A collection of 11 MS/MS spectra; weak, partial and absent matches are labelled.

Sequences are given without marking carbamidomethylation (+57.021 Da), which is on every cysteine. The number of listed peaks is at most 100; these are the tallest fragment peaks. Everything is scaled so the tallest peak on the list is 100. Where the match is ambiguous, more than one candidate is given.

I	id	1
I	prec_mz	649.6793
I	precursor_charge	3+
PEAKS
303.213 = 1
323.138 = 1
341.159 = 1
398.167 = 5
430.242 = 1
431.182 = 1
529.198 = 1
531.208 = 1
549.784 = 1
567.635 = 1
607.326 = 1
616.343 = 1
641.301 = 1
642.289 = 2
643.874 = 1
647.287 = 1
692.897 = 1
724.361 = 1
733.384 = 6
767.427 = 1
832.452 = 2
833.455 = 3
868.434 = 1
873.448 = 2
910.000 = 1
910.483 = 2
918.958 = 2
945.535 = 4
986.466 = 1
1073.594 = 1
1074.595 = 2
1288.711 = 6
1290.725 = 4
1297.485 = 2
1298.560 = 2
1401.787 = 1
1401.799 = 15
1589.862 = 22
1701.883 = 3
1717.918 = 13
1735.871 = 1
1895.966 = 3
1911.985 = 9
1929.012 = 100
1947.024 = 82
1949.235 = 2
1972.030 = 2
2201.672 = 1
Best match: QTQGMIK[hydroxyisobutyryl]ELVSDLDKR
Match probability: 90%
Next best: none found
Modifications: hydroxyisobutyrylation on K7
Molecular formula: C82H143N23O29S
Precursor mass error: +0.9 ppm
Cleavages seen: 10 of 15
Protein's organism: Mus musculus
Precursor neutral mass: 1946.016 Da
Annotated peaks: 303.21 y2, 398.17 b4-NH3, 549.78 b9-NH3 2+, 641.30 b6-H2O, 642.29 b6-NH3, 692.90 y11-NH3 2+, 733.38 y6, 832.45 y7, 873.45 b7, 910.00 y15 2+, 945.54 y8, 1074.60 y9, 1288.71 y10, 1401.80 y11, 1589.86 y13, 1717.92 y14, 1947.02 precursor

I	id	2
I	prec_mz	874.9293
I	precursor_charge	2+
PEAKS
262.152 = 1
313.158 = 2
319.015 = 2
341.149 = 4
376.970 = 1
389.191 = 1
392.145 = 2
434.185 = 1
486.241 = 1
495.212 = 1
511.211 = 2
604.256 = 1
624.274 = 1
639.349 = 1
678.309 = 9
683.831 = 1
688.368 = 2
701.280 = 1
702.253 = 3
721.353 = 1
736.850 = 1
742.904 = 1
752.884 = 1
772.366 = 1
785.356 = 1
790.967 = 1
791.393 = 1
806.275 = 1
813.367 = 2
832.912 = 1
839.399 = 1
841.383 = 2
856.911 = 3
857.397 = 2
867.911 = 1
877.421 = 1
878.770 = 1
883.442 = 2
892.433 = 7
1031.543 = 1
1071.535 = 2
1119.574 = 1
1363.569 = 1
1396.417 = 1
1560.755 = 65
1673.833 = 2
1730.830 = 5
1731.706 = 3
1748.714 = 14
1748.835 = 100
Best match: STPQDNK[hydroxyisobutyryl]TISEAESR
Match probability: 40%
Next best: none found
Precursor neutral mass: 1747.844 Da
Annotated peaks: 262.15 y2, 341.15 internal PQD, 511.21 b5-H2O, 678.31 y6, 772.37 y13-NH3 2+, 791.39 y7, 839.40 b7-H2O, 857.40 b7, 892.43 y8, 1071.54 b9, 1560.76 y13, 1748.84 precursor

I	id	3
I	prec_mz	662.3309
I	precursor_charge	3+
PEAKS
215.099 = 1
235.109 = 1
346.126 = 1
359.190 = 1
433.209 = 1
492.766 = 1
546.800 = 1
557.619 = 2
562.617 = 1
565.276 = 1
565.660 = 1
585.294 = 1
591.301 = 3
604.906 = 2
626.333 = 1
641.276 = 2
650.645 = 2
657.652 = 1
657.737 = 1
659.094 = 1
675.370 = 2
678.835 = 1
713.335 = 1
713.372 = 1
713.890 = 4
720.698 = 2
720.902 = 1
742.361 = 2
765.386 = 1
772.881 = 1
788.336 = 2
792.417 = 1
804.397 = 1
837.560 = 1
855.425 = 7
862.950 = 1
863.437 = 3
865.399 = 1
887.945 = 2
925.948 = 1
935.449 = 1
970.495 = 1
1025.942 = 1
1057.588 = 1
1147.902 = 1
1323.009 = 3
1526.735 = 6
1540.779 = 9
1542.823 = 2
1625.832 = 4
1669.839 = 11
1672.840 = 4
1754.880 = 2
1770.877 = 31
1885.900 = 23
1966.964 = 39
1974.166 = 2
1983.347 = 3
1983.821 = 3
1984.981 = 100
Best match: VDTEDVEKK[hydroxyisobutyryl]PESFFTK
Match probability: 45%
Next best: VDTEDVEK[hydroxyisobutyryl]KPESFFTK (confidence 45%)
These differ only in where the modification sits.
Protein's organism: Mus musculus
Precursor neutral mass: 1983.971 Da
Annotated peaks, assuming the first: 215.10 b2, 346.13 internal DTE, 641.28 b6-H2O, 678.84 b11 2+, 713.34 b12-H2O 2+, 713.37 y11 2+, 788.34 b7, 855.43 y7, 1540.78 y12, 1669.84 y13, 1770.88 y14, 1885.90 y15, 1984.98 precursor

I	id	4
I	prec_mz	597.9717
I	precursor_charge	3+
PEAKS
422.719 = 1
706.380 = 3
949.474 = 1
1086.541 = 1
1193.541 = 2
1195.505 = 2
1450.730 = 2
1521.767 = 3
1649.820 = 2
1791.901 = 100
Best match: AAQAHEDIIHGSGK[Lactyl]TGK
Match probability: 35%
Next best: none found
Precursor neutral mass: 1790.893 Da
Annotated peaks: 706.38 y7, 949.47 b9, 1086.54 b10, 1450.73 y13, 1521.77 y14, 1649.82 y15, 1791.90 precursor

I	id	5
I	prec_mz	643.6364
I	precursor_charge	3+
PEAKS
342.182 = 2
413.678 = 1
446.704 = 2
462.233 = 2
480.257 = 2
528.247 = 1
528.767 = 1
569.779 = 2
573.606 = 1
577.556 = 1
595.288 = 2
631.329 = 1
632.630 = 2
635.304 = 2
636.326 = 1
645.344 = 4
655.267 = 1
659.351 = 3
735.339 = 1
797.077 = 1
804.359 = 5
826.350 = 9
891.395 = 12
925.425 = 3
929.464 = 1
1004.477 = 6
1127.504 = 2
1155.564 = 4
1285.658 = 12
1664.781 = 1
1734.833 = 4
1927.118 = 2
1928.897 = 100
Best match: GHAK[hydroxyisobutyryl]DACVISSEFHER
Match probability: 35%
Next best: none found
Precursor neutral mass: 1927.887 Da
Annotated peaks: 413.68 b7 2+, 480.26 b4, 595.29 b5, 804.36 y6, 826.35 b7, 891.40 y7, 925.43 b8, 1004.48 y8, 1734.83 y14, 1928.90 precursor

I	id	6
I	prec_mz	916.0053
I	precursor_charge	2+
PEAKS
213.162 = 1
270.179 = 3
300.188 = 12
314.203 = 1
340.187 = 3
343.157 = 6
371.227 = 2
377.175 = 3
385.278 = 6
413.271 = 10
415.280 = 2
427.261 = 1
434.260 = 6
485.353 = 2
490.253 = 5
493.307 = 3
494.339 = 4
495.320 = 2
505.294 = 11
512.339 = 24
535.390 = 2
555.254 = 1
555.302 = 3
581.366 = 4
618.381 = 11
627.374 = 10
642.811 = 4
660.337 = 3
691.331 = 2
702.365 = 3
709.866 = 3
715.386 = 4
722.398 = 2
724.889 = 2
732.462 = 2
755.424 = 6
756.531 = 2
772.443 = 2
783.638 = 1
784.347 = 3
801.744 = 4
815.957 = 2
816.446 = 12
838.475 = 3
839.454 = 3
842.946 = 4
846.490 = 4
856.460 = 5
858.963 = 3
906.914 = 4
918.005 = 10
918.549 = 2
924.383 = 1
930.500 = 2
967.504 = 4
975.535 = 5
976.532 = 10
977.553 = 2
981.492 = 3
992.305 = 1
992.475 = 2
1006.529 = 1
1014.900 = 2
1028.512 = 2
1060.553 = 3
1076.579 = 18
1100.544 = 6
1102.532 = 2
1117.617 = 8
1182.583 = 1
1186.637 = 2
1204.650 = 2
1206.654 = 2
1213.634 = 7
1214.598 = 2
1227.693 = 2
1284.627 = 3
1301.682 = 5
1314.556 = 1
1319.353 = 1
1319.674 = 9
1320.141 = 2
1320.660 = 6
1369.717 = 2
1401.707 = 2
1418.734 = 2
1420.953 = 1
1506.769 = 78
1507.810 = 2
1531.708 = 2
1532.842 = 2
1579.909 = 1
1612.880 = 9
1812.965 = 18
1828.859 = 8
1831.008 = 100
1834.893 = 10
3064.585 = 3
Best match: TVVLVDQTEDILAK[Lactyl]SK
Match probability: 80%
Next best: TVVLVDQTEDILAKSK[Lactyl] (confidence 10%)
These differ only in where the modification sits.
Protein's organism: Mus musculus
Precursor neutral mass: 1829.996 Da
Annotated peaks, assuming the first: 300.19 b3, 385.28 a4, 413.27 b4, 434.26 y3, 494.34 b5-H2O, 505.29 y4, 512.34 b5, 618.38 y5, 627.37 b6, 660.34 y11 2+, 709.87 y12 2+, 755.42 b7, 815.96 y14 2+, 838.48 b8-H2O, 839.45 b8-NH3, 842.95 b15 2+, 846.49 y7, 967.50 b9-H2O, 975.54 y8, 1076.58 y9, 1100.54 b10, 1186.64 y10-H2O, 1204.65 y10, 1213.63 b11, 1301.68 y11-H2O, 1319.67 y11, 1401.71 y12-NH3, 1418.73 y12, 1612.88 y14-H2O, 1831.01 precursor

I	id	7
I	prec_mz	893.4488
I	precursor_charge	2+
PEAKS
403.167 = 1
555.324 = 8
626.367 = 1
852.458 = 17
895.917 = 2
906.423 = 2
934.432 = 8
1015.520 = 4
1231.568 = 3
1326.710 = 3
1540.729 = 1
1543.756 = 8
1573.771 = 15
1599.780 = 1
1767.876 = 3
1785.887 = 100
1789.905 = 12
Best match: IECGPK[hydroxyisobutyryl]YPEAPPSVR
Match probability: 85%
Next best: none found
Modifications: hydroxyisobutyrylation on K6
Molecular formula: C79H124N20O25S
Precursor mass error: +3.5 ppm
Cleavages seen: 7 of 14
Precursor neutral mass: 1784.883 Da
Annotated peaks: 403.17 b3, 555.32 y5, 626.37 y6, 852.46 y8, 934.43 b7, 1015.52 y9, 1231.57 b10, 1326.71 y11, 1543.76 y13, 1785.89 precursor

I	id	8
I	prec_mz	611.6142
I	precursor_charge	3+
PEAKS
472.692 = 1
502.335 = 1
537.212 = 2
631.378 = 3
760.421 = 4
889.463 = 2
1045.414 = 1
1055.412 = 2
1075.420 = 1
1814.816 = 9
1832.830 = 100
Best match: KHNMCGDTEEEK[hydroxyisobutyryl]IR
Match probability: 40%
Next best: none found
Precursor neutral mass: 1831.821 Da
Annotated peaks: 472.69 b8 2+, 502.34 y3, 537.21 b9 2+, 631.38 y4, 760.42 y5, 889.46 y6, 1055.41 b9-H2O, 1832.83 precursor

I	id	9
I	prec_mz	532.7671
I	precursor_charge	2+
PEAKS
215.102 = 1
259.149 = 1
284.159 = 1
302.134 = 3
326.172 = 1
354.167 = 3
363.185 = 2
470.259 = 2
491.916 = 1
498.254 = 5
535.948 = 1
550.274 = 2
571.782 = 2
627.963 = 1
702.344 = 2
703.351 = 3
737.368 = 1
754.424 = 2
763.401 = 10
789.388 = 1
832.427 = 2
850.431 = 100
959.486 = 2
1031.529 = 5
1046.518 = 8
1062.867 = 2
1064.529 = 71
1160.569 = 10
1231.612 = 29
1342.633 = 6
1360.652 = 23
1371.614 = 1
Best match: DVSK[hydroxyisobutyryl]WSEK
Match probability: 90%
Next best: none found
Modifications: hydroxyisobutyrylation on K4
Molecular formula: C47H73N11O17
Precursor mass error: +1.0 ppm
Cleavages seen: 4 of 7
Protein's organism: Mus musculus
Precursor neutral mass: 1063.520 Da
Annotated peaks: 215.10 b2, 302.13 b3, 363.19 y3, 498.25 b4-H2O, 702.34 b5, 763.40 y5, 789.39 b6, 832.43 y6-H2O, 850.43 y6, 1064.53 precursor

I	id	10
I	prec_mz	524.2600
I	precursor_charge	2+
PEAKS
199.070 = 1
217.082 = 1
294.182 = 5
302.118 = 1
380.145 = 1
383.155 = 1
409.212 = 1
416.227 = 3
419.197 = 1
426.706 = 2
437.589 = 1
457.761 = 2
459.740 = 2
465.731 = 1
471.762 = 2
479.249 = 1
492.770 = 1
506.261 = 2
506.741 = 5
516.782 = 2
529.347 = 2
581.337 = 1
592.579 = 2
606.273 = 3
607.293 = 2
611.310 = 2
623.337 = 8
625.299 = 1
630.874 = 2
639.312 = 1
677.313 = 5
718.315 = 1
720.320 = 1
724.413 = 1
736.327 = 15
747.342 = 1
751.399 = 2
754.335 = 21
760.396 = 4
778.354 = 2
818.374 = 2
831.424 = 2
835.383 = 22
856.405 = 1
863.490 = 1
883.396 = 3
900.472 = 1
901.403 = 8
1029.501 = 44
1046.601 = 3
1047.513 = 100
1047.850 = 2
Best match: ESAHK[hydroxyisobutyryl]DFK
Match probability: 90%
Next best: none found
Modifications: hydroxyisobutyrylation on K5
Molecular formula: C46H70N12O16
Precursor mass error: +2.1 ppm
Cleavages seen: 7 of 7
Protein's organism: Mus musculus
Precursor neutral mass: 1046.505 Da
Annotated peaks: 199.07 b2-H2O, 217.08 b2, 294.18 y2, 409.21 y3, 416.23 y6 2+, 459.74 y7 2+, 623.34 y4, 639.31 b5, 736.33 b6-H2O, 754.34 b6, 760.40 y5, 831.42 y6, 883.40 b7-H2O, 900.47 y7-H2O, 901.40 b7, 1047.51 precursor

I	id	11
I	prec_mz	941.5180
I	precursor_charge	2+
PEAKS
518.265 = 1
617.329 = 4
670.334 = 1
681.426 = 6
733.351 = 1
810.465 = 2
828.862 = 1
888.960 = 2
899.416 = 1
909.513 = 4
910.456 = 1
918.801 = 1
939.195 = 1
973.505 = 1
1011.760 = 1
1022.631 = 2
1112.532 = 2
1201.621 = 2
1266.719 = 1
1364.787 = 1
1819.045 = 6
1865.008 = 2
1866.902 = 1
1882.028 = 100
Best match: K[Lactyl]M[Oxidation]GLVDQLVEPLGPGIK
Match probability: 40%
Next best: none found
Precursor neutral mass: 1881.021 Da
Annotated peaks: 518.27 b4, 617.33 b5, 681.43 y7, 810.47 y8, 973.51 b8, 1022.63 y10, 1201.62 b10, 1364.79 y13, 1882.03 precursor

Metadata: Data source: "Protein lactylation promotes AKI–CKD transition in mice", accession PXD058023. Taxon: Mus musculus. The digestion used trypsin. Tandem mass spectra were obtained on timsTOF Pro. Where isotope peaks gave a fragment's charge, it was converted to its singly charged m/z.